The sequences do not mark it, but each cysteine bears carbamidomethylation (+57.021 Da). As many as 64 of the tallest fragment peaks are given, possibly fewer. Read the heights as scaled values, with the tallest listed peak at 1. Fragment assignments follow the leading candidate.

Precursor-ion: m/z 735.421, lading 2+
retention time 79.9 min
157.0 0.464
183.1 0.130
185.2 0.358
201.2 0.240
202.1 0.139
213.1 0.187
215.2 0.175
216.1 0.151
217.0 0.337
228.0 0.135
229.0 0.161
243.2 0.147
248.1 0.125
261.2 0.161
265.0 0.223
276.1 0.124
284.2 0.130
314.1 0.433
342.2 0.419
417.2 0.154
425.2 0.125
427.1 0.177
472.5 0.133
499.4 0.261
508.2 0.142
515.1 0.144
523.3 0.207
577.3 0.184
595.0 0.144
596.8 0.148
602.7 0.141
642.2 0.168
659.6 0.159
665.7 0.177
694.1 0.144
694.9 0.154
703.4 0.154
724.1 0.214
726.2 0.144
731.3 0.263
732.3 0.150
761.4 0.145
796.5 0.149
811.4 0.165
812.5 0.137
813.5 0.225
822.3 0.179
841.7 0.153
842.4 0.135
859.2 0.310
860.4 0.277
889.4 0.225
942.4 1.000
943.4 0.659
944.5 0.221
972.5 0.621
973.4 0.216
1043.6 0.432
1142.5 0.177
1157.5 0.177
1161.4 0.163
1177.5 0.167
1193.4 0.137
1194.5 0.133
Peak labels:
mz,ion
417.2,y3
731.3,y6
859.2,y7
972.5,y8
1043.6,y9
185.2,b2
314.1,b3
427.1,b4
842.4,y7-NH3
157.0,a2 or y1-H2O
726.2,parent-H2O 2+
732.3,y6 13C
973.4,y8 13C
Rank 1: AIELAIQNSLEIR
P(correct): 99%
Elemental formula: C64H112N18O21; Monoisotopic mass: 1468.8249 Da; Share of listed intensity explained: 27%; Bonds covered: 7 of 12; Protein: Outer membrane efflux protein (HMPREF0389_01547, D6GTV8); Taxon: Filifactor alocis; Observed mass: 1468.827 Da; Order taken from the database: A1-I2, N8-L10, E11-R13

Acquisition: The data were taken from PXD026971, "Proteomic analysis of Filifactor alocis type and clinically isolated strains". The sample material stems from Filifactor alocis. Recorded for this sample: material: cells; medium: fastidious anaerobe agar; time: 3 days; extract: tryptic digest (PreOmics iST). The sample was digested using trypsin. MS/MS on Orbitrap Fusion, fragmentation by HCD. Fragments were measured at unit resolution, so match them within 0.5 m/z.